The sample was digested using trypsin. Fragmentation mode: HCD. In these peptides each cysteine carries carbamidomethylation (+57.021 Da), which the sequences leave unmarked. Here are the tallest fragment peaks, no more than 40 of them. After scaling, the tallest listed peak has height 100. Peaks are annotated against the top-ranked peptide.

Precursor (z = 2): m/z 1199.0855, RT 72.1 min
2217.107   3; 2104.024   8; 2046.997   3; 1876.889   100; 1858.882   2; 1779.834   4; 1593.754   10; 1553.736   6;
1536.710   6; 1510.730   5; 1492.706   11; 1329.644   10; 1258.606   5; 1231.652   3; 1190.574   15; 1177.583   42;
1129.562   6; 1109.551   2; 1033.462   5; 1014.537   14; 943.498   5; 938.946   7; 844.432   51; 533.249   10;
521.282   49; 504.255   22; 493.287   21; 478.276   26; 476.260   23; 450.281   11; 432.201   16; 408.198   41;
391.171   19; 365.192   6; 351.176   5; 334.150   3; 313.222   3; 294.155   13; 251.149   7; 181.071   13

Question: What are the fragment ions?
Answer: y3 +PCR 432.201; y4 +T 533.249; y7 +PTL 844.432; y8 +V 943.498; y9 +A 1014.537; y10 +D 1129.562; y11 +E 1258.606; y12 +A 1329.644; y13 +Y 1492.706; y14 +T 1593.754; y15 +W 1779.834; y16 +P 1876.889; y16²⁺ 938.946; y18 +GI 2046.997; y19 +G 2104.024; y20 +L 2217.107; b1 +(+43.01)-H 181.071; b2 +L 294.155; b3 +G 351.176; b4 +G 408.198; b5 +I 521.282; b14 1553.736; y16-H2O 1858.882; a5 493.287; p-NH3²⁺ 1190.574

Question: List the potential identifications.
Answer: (+43.01)-HLGGIPWTYAEDAVPTLTPCR
Chance of being right: 99%

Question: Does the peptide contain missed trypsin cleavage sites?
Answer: None were missed.

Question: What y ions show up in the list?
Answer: y3, y4, y7, y8, y9, y10, y11, y12, y13, y14, y15, y16, y18, y19 and y20.

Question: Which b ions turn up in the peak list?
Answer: b1, b2, b3, b4, b5 and b14.